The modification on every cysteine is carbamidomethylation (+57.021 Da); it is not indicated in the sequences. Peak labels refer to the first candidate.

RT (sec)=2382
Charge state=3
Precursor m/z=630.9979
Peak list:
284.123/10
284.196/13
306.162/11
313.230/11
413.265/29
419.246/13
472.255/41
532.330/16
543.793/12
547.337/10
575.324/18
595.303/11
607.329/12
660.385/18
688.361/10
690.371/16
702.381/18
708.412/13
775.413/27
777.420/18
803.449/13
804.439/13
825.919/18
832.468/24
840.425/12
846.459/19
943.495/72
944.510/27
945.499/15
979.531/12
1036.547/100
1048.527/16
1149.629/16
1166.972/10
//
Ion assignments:
mz,ion
306.162,y2 +MR
419.246,y3 +L
532.330,y4 +L
660.385,y5 +Q
775.413,y6 +D
846.459,y7 +A
943.495,y8 +P
472.255,y8++
575.324,b6
Possible identities: {"AVGIFSLEMPADQLLMR": "almost certain"}
Elemental formula: C84H139N21O24S2
Calculated mass: 1889.9743 Da
Neutral mass: 1889.972 Da
Order taken from the database: A1-S6, L7-M9, M16-R17

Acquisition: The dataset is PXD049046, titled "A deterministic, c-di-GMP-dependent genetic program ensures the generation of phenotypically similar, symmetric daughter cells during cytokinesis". Organism(s): Myxococcus xanthus. Sample conditions: material: cells; treatment: biotin 100 µM and cephalexin 35 µg/ml; time: 4 h; medium: 1% CTT liquid medium; extract: streptavidin enrichment of biotinylated proteins, on-bead tryptic digest. Proteins were proteolysed with trypsin. Precursors were fragmented using HCD; instrument: Orbitrap Exploris 480.